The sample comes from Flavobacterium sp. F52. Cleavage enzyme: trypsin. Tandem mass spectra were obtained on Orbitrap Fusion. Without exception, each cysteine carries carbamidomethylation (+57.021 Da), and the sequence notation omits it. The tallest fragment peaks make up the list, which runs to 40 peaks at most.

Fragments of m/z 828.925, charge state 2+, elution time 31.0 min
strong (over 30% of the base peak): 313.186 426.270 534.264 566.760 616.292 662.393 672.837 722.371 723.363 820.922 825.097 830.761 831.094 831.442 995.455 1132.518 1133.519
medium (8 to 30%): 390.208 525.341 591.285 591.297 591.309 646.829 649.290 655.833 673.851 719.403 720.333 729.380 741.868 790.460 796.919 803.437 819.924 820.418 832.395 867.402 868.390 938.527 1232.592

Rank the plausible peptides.
NVVLVHGAFADGSGWK [99%]

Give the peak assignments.
y14(2+) at 722.371, b3 at 313.186, b4 at 426.270, y10 at 995.455, b6 at 662.393, y11 iso1 at 1133.519, y13(2+) at 672.837, y11 at 1132.518, y5 at 534.264, parent-17(2+) iso1 at 820.922, y11(2+) at 566.760, y12(2+) at 616.292, parent-17(2+) at 820.418, y8 at 867.402, b5 at 525.341, y6 at 649.290, parent-18(2+) at 819.924, y7 at 720.333, y3 at 390.208, b8 at 790.460

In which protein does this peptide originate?
Pimeloyl-ACP methyl ester carboxylesterase (SAMN02927916_2309, A0ABY0LQB5, Flavobacterium anhuiense), residues 36 to 51.

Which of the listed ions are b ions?
b3, b4, b5, b6 and b8.

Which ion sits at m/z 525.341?
Identity of m/z 525.341: b5 - the first 5 residues (NVVLV), charge 1+.